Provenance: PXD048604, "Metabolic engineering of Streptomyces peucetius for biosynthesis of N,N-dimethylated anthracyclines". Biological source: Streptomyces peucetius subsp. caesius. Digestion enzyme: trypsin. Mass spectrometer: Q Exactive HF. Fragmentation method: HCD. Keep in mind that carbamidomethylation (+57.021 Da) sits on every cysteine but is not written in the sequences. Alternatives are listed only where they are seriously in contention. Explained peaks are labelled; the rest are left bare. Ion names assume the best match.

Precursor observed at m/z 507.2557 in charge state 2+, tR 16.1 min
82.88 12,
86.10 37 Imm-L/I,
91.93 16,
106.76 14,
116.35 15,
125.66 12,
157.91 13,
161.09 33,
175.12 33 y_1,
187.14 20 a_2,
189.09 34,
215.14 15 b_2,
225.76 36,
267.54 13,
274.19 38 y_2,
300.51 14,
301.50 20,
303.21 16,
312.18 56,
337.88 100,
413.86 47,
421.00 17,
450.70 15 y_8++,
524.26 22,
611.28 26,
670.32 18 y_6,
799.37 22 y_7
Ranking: {"LTESGHDVR": "99%"}
Elemental formula: C41H68N14O16 | Error: +3.0 ppm | Share of listed intensity explained: 28% | Backbone bonds with an ion: 5 of 8 | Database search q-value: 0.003 | Observed mass: 1012.497 Da